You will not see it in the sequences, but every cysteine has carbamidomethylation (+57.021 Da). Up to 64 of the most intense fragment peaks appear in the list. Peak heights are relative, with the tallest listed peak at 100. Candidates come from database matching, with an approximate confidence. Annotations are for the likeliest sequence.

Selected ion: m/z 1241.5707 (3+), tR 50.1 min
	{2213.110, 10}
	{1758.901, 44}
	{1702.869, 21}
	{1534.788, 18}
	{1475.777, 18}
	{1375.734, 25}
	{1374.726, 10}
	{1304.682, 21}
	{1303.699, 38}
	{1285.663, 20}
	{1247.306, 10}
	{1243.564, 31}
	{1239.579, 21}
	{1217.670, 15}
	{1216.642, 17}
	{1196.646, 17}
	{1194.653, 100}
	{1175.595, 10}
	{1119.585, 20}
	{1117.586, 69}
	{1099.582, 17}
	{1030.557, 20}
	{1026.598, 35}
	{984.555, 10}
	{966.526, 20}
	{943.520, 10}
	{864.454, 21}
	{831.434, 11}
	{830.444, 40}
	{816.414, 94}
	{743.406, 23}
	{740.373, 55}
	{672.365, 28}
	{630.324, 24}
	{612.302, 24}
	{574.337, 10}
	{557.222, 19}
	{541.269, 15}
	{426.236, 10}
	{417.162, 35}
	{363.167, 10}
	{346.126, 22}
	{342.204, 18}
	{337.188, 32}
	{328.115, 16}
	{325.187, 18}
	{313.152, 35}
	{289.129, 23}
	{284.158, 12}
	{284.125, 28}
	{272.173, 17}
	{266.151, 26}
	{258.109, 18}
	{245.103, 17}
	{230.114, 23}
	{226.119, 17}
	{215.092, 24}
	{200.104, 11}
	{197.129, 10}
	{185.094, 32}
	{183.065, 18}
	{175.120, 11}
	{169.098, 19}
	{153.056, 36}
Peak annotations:
- 630.324: y6
- 743.406: y7 +L
- 830.444: y8 +S
- 943.520: y9 +L
- 1030.557: y10 +S
- 1117.586: y11 +S
- 1216.642: y12 +V
- 1303.699: y13 +S
- 1374.726: y14 +A
- 1475.777: y15 +T
- 831.434: y17++ +AD
- 1758.901: y18 +P
- 185.094: b2 +SP
- 284.158: b3 +V
- 541.269: b5 +QE
- 612.302: b6 +A
- 1099.582: y11-H2O
- 1285.663: y13-H2O
- 266.151: b3-H2O
- 284.125: int(DPA)
- 325.187: int(PVQ)
- 1375.734: y14 13C
Candidate: SPVQEASSATDTDTNSQEDPADTASVSSLSLSTGHTK via the M+1 peak - 60% / SPVQEASSATDTDTN(+0.98)SQEDPADTASVSSLSLSTGHTK - 15% / SPVQEASSATDTDTNSQ(+0.98)EDPADTASVSSLSLSTGHTK - 10%
Protein: Protein FAM91A1 (FAM91A1, Q658Y4) | Protein positions: 340-376

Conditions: Material from Homo sapiens was analysed. Sample conditions: extract: multiplexed inhibitor bead enrichment, on-bead trypsin digestion; method: Q Exactive LC-MS/MS. Cleaved with trypsin. Fragmentation technique: HCD.